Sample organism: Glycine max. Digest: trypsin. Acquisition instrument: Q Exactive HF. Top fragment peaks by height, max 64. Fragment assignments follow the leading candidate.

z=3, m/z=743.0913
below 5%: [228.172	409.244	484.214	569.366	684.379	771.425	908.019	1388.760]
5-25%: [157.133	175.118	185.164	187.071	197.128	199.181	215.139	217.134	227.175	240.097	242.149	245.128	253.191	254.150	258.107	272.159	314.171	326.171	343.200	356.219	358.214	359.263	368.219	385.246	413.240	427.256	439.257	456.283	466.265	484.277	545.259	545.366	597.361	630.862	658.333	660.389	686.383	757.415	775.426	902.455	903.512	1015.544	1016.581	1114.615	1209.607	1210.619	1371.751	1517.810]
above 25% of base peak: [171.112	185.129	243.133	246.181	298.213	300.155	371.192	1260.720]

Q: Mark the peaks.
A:
y2: 246.181
y3: 359.263
y5: 545.366
y6: 660.389
y7: 775.426
y8: 903.512
y11: 1260.720
y11(2+): 630.862
y12: 1388.760
y13: 1517.810
y16(2+): 908.019
b2: 171.112
b3: 300.155
b4: 413.240
b5: 484.277
b6: 597.361
y2-18: 228.172
y7-18: 757.415
y12-17: 1371.751
y12-17(2+): 686.383
b5-18: 466.265
a3: 272.159
a4: 385.246
a5: 456.283
a6: 569.366
int(LA-28): 157.133
int(LA): 185.129
int(GE): 187.071
int(LL-28): 199.181
int(EL-28): 215.139
int(PF-28): 217.134
int(LL): 227.175
int(EQ-18): 240.097
int(EL): 243.133
int(PF): 245.128
int(EQ): 258.107
int(LAL): 298.213
int(ELA): 314.171
int(LLE): 356.219
int(PFI): 358.214
int(LEQ): 371.192
int(ELAL): 427.256

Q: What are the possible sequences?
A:
1) LGELALLEQPFIKDDSVLVK	high

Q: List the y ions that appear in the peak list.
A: y2, y3, y5, y6, y7, y8, y11, y12, y13 and y16.